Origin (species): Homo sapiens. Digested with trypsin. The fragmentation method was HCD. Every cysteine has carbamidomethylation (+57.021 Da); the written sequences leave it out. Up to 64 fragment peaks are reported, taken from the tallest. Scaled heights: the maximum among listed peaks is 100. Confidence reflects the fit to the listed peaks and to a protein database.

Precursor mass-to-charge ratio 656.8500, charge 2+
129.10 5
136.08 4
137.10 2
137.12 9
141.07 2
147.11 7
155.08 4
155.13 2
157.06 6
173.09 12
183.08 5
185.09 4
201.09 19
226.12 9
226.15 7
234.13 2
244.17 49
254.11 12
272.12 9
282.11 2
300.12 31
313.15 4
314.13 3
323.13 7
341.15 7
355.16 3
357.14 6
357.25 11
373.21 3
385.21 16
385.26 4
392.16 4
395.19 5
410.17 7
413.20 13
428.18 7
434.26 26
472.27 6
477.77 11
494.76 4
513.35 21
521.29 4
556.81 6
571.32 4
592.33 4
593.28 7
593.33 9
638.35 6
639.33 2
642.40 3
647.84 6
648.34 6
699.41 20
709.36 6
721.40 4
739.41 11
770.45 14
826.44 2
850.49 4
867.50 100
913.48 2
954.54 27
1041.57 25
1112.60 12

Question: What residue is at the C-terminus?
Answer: Lysine, K.

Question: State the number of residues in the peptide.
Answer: Residue count: 13.

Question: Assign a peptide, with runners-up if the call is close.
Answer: {"EAASSPAGEPLRK": "probable"}

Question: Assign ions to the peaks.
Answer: {"y1 +K": 147.11, "y4 +PLR": 513.35, "y5 +E": 642.40, "y6 +G": 699.41, "y7 +A": 770.45, "y8 +P": 867.50, "y8^2+": 434.26, "y9 +S": 954.54, "y9^2+": 477.77, "y10 +S": 1041.57, "y10^2+": 521.29, "y11 +A": 1112.60, "y11^2+": 556.81, "y12^2+ +A": 592.33, "b2 +EA": 201.09, "b3 +A": 272.12, "y1-H2O": 129.10, "b2-H2O": 183.08, "b3-H2O": 254.11, "b4-H2O": 341.15, "b5-H2O": 428.18, "a2": 173.09, "precursor-H2O^2+": 647.84, "internal-SP": 185.09, "internal-PAG": 226.12, "internal-SPAG": 313.15, "internal-PAGE": 355.16, "precursor-H2O^2+ M+1": 648.34}

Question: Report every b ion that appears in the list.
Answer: b2 and b3.

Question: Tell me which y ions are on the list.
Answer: y1, y4, y5, y6, y7, y8, y9, y10, y11 and y12.

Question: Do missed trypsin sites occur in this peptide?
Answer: Yes, 1; the enzyme did not cut after R12.

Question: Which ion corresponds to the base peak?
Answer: The signal at m/z 867.50 corresponds to y8, namely the last 8 residues (PAGEPLRK), charge 1+.